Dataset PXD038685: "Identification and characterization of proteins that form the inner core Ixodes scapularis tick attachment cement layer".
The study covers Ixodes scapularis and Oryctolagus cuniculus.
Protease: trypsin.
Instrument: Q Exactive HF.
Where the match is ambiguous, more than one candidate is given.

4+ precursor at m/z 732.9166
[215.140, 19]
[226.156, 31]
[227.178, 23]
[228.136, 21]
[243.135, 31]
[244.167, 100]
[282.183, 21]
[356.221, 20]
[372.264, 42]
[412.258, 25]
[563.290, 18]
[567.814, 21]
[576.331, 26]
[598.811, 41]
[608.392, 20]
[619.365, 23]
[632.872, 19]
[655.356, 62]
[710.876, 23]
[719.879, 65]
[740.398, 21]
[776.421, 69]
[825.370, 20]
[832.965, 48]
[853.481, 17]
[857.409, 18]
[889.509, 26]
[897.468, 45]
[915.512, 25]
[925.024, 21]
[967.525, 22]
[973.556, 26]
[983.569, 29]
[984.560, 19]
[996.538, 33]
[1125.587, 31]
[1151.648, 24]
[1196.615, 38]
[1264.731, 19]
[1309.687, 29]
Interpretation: LALNLKENSPALLLELAEVC[Carbamidomethyl]EHVKPK (more likely than not, 75%)
Fragment annotation:
215.140 int LE-CO
226.156 y2-H2O
227.178 int LL
228.136 int LN
243.135 int LE
244.167 y2
282.183 int PAL
356.221 int LLE
372.264 y3
412.258 b4
563.290 y9(2+)
567.814 b11-NH3(2+)
576.331 b11(2+)
598.811 y10(2+)
608.392 y5
632.872 b12(2+)
655.356 y11(2+)
710.876 y12-H2O(2+)
719.879 y12(2+)
776.421 y13(2+)
832.965 y14(2+)
889.509 y15(2+)
897.468 y7
915.512 y24(3+)
925.024 y16(2+)
973.556 y17(2+)
983.569 b9
996.538 y8
1125.587 y9
1151.648 b11
1196.615 y10
1264.731 b12
1309.687 y11